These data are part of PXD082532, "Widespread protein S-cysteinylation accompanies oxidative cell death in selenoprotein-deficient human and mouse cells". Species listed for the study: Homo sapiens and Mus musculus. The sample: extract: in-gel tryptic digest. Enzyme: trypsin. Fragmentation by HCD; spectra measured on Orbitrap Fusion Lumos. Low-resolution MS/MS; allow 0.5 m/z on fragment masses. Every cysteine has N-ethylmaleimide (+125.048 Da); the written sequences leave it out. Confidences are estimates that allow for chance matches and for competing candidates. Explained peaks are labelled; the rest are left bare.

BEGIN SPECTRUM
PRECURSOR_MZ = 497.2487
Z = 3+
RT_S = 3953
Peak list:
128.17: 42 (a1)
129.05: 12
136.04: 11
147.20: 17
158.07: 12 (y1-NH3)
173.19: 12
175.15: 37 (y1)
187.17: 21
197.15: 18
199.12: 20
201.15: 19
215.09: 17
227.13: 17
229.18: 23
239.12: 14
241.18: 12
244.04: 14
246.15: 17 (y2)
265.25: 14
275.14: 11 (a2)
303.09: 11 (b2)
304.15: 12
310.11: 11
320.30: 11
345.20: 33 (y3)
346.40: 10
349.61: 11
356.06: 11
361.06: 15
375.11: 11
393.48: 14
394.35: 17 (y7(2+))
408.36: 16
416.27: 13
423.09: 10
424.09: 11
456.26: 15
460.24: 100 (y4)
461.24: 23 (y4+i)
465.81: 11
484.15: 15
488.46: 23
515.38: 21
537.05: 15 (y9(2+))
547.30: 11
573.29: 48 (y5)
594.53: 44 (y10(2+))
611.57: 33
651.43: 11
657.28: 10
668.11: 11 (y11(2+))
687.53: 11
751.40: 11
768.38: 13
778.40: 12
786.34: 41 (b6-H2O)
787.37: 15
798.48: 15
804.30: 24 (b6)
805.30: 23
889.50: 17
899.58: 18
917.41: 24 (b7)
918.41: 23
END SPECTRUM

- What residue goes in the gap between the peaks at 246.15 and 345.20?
  The step is 99.05; valine (V) has residue mass 99.07 and matches it.

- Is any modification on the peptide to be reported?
  Yes, record an acetaldehyde adduct on the N-terminus and oxidation on M2.

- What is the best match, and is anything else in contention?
  (+26)-EM(ox)DRETLIDVAR
Est. probability: 85%
Next best: nothing close

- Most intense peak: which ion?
  At m/z 460.24 the ion is y4, which denotes the last 4 residues (DVAR), charge 1+.

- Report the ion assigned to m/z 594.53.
  Ion y10(2+) is the peak at m/z 594.53: the last 10 residues (DRETLIDVAR), charge 2+.